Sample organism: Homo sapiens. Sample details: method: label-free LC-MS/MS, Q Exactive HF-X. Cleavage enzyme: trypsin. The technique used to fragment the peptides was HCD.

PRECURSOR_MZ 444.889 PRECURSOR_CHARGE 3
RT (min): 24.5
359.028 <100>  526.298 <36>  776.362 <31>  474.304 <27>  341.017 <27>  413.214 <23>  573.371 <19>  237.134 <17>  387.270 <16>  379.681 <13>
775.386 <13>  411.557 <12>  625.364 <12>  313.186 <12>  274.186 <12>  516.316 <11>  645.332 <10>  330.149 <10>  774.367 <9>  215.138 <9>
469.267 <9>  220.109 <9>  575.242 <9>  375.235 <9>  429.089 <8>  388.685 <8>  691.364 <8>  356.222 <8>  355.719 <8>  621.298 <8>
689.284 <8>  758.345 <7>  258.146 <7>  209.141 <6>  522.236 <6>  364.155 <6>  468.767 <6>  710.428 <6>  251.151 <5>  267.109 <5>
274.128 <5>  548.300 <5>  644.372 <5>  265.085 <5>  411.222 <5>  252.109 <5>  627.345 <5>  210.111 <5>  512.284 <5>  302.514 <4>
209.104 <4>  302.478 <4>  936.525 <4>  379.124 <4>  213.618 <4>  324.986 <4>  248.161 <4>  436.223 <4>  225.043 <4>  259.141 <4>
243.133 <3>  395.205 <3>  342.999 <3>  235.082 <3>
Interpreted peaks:
  274.186 y2
  387.270 y3
  516.316 y4
  644.372 y5
  379.124 b2
  575.242 b4
  689.284 b5
  627.345 y5-NH3
  936.525 y8-H2O
  468.767 y8-H2O^2
Leading candidate: C[Cysteinyl]RPVNQEIVR
Confidence: 0.40
Observed mass: 1331.645 Da